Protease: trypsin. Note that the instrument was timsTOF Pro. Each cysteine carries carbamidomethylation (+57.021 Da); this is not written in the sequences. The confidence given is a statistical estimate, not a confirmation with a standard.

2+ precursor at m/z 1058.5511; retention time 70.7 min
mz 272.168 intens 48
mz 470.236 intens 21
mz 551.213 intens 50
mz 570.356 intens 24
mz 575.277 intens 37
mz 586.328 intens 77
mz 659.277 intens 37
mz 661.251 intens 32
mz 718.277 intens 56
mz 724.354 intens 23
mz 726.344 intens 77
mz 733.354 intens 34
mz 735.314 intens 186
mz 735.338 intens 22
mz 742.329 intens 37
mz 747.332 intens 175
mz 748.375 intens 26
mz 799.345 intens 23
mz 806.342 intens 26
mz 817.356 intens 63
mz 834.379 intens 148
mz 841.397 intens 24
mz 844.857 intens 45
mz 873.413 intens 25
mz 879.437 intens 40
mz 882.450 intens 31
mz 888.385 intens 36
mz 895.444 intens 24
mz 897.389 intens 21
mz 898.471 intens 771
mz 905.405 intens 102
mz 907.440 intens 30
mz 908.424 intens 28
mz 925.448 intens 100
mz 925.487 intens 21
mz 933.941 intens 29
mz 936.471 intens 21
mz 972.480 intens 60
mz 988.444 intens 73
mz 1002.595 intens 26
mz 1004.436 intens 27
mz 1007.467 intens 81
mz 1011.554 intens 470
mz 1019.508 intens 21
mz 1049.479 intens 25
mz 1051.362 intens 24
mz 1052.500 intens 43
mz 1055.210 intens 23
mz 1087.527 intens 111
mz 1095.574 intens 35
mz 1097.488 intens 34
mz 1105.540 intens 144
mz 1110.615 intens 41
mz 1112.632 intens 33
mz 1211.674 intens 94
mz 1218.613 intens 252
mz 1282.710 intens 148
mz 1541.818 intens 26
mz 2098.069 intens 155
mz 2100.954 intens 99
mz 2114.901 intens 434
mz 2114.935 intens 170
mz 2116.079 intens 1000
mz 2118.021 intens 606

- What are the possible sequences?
  VFVDNCVATVIPNTNTVPR, near certain, 99%

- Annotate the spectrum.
  2116.079 [precursor]; 898.471 [y8]; 1011.554 [y9]; 1218.613 [b11]; 735.314 [b6]; 1282.710 [y12]; 834.379 [b7]; 1105.540 [b10]; 1087.527 [b10-H2O]; 905.405 [b8]; 1211.674 [y11]; 586.328 [y5]; 988.444 [b9-H2O]; 817.356 [b7-NH3]; 718.277 [b6-NH3]; 272.168 [y2]; 1110.615 [y10]; 575.277 [b5]; 888.385 [b8-NH3]; 1541.818 [y14]

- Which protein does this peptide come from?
  Zona pellucida sperm-binding protein 3 (LOC106584579, A0ABM3DTT4, Salmo salar), residues 281 to 299; the same sequence is also encoded elsewhere (other genes: 8).

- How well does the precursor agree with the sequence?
  With a calculated m/z of 1058.5464, the error comes to +4.4 ppm.

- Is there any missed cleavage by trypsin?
  Missed cleavages: none.

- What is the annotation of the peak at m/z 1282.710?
  m/z 1282.710 is assigned as y12, that is, the last 12 residues (ATVIPNTNTVPR), charge 1+.